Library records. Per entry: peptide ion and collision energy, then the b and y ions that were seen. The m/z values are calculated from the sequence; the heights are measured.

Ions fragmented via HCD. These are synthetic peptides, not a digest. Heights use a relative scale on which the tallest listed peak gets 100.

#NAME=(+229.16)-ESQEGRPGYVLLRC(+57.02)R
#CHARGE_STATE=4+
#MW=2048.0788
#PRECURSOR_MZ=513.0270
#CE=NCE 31
m/z (Th)	Relative intensity	label
175.119	9	y1
302.671	1	y4^2+
335.150	4	y2
359.213	6	b1
378.546	13	y9^3+
408.747	1	y6^2+
446.245	5	b2
449.587	100	y11^3+
458.738	23	b6^2+
490.279	8	y7^2+
518.790	4	y8^2+
535.288	2	y13^3+
535.775	7	b8^2+
564.298	13	y14^3+
567.316	62	y9^2+
572.319	6	b13^3+
574.303	13	b3
604.335	2	y4
617.307	31	b9^2+
625.663	8	b14^3+
666.841	29	b10^2+
703.346	38	b4
723.383	11	b11^2+
760.367	3	b5
779.925	1	b12^2+
845.944	2	y14^2+
END

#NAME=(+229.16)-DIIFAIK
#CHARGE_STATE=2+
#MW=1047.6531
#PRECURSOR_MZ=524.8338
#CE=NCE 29
m/z (Th)	Relative intensity	label
147.113	36	y1
260.197	19	y2
331.234	6	y3
345.197	6	b1
458.281	7	b2
478.302	2	y4
571.365	26	b3
718.434	43	b4
789.471	100	b5
902.555	35	b6
END

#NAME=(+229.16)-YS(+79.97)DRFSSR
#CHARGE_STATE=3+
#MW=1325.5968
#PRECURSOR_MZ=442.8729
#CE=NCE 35
m/z (Th)	Relative intensity	label
175.119	31	y1
248.629	4	y4^2+
262.151	10	y2
326.680	100	y5^2+
349.183	40	y3
384.193	27	y6^2+
393.234	5	b1
496.251	41	y4
END

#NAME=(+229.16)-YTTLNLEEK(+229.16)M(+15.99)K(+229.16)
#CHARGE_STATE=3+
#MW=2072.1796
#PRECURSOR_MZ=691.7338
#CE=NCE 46
m/z (Th)	Relative intensity	label
376.276	63	y1
393.234	92	b1
494.281	60	b2
523.311	9	y2
595.329	93	b3
708.413	62	b4
775.945	6	b9^2+
822.456	100	b5
935.540	33	b6
1064.583	33	b7
1193.625	22	b8
1365.781	3	y7
1680.961	2	y10
1697.918	4	b10
END